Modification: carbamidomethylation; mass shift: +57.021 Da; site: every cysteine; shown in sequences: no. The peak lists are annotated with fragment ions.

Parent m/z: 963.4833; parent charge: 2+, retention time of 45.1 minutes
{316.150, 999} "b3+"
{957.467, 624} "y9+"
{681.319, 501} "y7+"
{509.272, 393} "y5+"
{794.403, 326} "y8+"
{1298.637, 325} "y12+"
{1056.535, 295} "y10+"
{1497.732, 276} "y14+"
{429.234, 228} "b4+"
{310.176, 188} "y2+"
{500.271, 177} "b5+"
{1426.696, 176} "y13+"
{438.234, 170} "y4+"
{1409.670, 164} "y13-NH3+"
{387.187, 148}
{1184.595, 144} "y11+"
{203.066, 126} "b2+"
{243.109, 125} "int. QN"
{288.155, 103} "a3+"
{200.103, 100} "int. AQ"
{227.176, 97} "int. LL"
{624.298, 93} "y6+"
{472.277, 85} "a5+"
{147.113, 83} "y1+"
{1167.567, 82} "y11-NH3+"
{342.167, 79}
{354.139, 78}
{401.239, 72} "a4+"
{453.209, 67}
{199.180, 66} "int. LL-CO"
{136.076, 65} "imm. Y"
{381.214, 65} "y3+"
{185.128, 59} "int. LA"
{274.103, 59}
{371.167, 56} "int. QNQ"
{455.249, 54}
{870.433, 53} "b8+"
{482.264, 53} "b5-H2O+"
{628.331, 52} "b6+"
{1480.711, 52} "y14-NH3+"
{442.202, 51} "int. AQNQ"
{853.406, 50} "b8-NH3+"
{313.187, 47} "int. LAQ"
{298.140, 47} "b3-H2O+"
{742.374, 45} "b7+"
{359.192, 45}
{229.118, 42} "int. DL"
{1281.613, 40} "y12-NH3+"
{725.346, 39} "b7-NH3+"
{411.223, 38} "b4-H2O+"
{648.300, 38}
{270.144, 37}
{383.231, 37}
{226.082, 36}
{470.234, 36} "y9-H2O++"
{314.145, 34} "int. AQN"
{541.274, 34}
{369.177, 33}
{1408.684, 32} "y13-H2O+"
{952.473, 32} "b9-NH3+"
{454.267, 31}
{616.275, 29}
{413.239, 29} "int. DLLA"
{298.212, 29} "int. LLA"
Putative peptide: SDLLAQNQVYLGDAGAYK 99%
Modifications: none
Calculated mass: 1924.9531 Da
Backbone bonds with an ion: 16 of 17
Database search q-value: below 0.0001
Protein: M16 family peptidase (CCNA_02661, A0A0H3CB39)
Protein positions: 423-440
Taxon: Caulobacter vibrioides

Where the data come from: The analysed material came from Caulobacter vibrioides. Proteins were cut into peptides with trypsin. Peptides were fragmented with HCD and the spectra were recorded on Q Exactive Plus.